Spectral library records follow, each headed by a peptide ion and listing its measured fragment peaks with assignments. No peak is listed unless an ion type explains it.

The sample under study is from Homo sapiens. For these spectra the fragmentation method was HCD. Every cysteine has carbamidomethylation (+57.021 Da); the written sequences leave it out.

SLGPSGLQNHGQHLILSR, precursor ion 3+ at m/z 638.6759
173.127:1.000 a2
857.954:0.572 y16^2+ isotope
780.417:0.446 y14^2+
857.451:0.431 y16^2+
737.402:0.410 y13^2+ isotope
572.306:0.340 y16^3+ isotope
736.901:0.337 y13^2+
553.299:0.322 y15^3+ isotope
488.314:0.314 y4
923.535:0.271 y8
375.232:0.240 y3
201.121:0.239 b2
601.398:0.238 y5
571.971:0.226 y16^3+
643.341:0.221 y11-17^2+
849.445:0.209 y16-17^2+ isotope
738.458:0.203 y6
829.441:0.201 y15^2+ isotope
552.964:0.192 y15^3+
771.911:0.162 y14-17^2+
127.086:0.154 int(GP-28)
175.119:0.150 y1
110.071:0.150 imm H
530.803:0.146 y9^2+
642.845:0.144 y11-18^2+
262.149:0.140 y2
828.944:0.138 y15^2+
848.946:0.137 y16-17^2+
1060.599:0.133 y9
587.817:0.132 y10^2+
157.096:0.120 int(PS-28)
708.392:0.117 y12^2+
155.080:0.103 int(GP)
1174.623:0.098 y10
224.101:0.093 int(GPS-18)
369.732:0.090 y6^2+
185.091:0.078 int(PS)
242.112:0.077 int(GPS)
771.415:0.071 y14-18^2+
652.349:0.067 y11^2+ isotope
651.850:0.061 y11^2+
258.143:0.040 b3
Posterior probability: 99%

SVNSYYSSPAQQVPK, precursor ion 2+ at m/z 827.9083
1104.573:1.000 y10
941.510:0.833 y9
767.443:0.621 y7
244.167:0.586 y2
159.114:0.317 a2
854.476:0.314 y8
370.175:0.295 b4-18
136.076:0.251 imm Y
187.109:0.244 b2
524.288:0.235 int(PAQQV)
1267.649:0.210 y11
533.239:0.201 b5-18
202.083:0.184 int(NS)
301.153:0.178 b3
365.148:0.176 int(NSY)
425.215:0.170 int(PAQQ)
388.184:0.163 b4
129.103:0.157 y1-18
347.137:0.104 int(NSY-18)
343.236:0.086 y3
184.072:0.048 int(NS-18)
228.135:0.048 int(QV)
226.155:0.048 y2-18
297.156:0.047 int(PAQ)
147.113:0.047 y1
1087.546:0.046 y10-17
251.104:0.043 int(SY)
528.210:0.042 int(NSYY)
471.292:0.038 y4
818.903:0.032 prec-18^2+
223.108:0.029 int(SY-28)
174.088:0.028 int(NS-28)
327.135:0.027 int(YY)
Posterior probability: 99%

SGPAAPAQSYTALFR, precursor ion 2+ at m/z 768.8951
1153.599:1.000 y10
384.187:0.242 b5
295.140:0.216 b4-18
366.177:0.206 b5-18
169.097:0.170 int(PA)
313.150:0.161 b4
242.113:0.142 b3
356.192:0.105 a5
285.155:0.105 a4
240.134:0.099 int(PAA)
1224.636:0.098 y11
224.103:0.091 b3-18
120.081:0.081 imm F
857.450:0.076 y7
175.119:0.076 y1
577.303:0.075 y10^2+
141.102:0.073 int(PA-28)
311.171:0.069 int(AAPA)
297.156:0.068 int(PAQ)
985.508:0.064 y8
1056.549:0.053 y9
226.118:0.049 int(GPA)
322.188:0.046 y2
136.076:0.045 imm Y
612.820:0.038 y11^2+
607.357:0.033 y5
1136.578:0.030 y10-17
155.081:0.028 int(GP)
216.097:0.025 int(QS)
1295.667:0.024 y12
Posterior probability: 99%